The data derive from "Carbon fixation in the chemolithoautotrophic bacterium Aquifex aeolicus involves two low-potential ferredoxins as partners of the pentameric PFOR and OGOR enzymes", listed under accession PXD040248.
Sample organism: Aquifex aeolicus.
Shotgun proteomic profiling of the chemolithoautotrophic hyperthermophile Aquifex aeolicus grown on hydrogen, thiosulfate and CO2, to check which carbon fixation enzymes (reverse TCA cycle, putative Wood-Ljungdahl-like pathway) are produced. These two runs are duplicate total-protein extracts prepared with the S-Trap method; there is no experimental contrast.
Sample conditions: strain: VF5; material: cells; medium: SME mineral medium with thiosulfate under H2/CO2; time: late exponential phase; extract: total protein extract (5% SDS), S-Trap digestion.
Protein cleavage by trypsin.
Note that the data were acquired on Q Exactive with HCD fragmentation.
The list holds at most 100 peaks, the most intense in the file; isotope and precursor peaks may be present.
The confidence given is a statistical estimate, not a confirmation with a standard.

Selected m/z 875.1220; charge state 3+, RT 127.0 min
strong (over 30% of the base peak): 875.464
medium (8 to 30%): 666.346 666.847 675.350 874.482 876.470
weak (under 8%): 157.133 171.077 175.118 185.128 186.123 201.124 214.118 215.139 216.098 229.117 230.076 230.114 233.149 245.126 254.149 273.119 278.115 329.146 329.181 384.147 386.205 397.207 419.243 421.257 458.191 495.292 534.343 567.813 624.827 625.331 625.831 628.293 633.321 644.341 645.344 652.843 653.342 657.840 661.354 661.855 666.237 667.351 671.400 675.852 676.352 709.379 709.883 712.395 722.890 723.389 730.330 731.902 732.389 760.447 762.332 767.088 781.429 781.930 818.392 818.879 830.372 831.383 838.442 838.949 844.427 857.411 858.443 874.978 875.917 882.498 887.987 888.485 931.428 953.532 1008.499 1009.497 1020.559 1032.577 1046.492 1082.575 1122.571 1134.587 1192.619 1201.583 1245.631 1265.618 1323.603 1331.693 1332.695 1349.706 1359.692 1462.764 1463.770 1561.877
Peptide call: AIVHIHTTFNNTIVNVTDTQGNTI, 0.99
PTMs: none
Calculated mass: 2622.3402 Da
Mass error: +1.5 ppm
Bond coverage: 14 of 23
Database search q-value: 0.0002
Source protein: Small ribosomal subunit protein uS11 (rpsK, O66485)
Residues: 15-38
Species: Aquifex aeolicus
Cleavage: one end was not made by the enzyme
Stretches of unproven order: A1-I2, V3-H4, T7-F9, T17-D18, T19-N22, T23-I24
Peak labels:
| m/z | ion |
|---|---|
| 233.15 | y2 |
| 633.32 | y6 |
| 185.13 | b2 |
| 421.26 | b4 |
| 534.34 | b5 |
| 671.40 | b6 |
| 1020.56 | b9 |
| 1134.59 | b10 |
| 567.81 | b10^2+ |
| 624.83 | b11^2+ |
| 1349.71 | b12 |
| 675.35 | b12^2+ |
| 1462.76 | b13 |
| 731.90 | b13^2+ |
| 1561.88 | b14 |
| 781.43 | b14^2+ |
| 838.44 | b15^2+ |
| 887.99 | b16^2+ |
| 215.14 | y2-H2O |
| 329.18 | y3-H2O |
| 386.21 | y4-H2O |
| 730.33 | y7-H2O |
| 831.38 | y8-H2O |
| 931.43 | y9-NH3 |
| 1331.69 | b12-H2O |
| 666.35 | b12-H2O^2+ |
| 722.89 | b13-H2O^2+ |
| 723.39 | b13-NH3^2+ |
| 157.13 | a2 |
| 186.12 | internal VN-CO |
| 201.12 | internal VT |
| 214.12 | internal VN |
| 216.10 | internal NT |
| 230.11 | internal TQ |
| 273.12 | internal GNT |
| 625.33 | b11^2+ isotope |
| 625.83 | b11^2+ 2nd isotope |
| 666.85 | b12-H2O^2+ isotope |
| 667.35 | b12-H2O^2+ 2nd isotope |
| 675.85 | b12^2+ isotope |
| 676.35 | b12^2+ 2nd isotope |
| 781.93 | b14^2+ isotope |
| 838.95 | b15^2+ isotope |
| 888.49 | b16^2+ isotope |
| 1332.70 | b12-H2O isotope |
| 1463.77 | b13 isotope |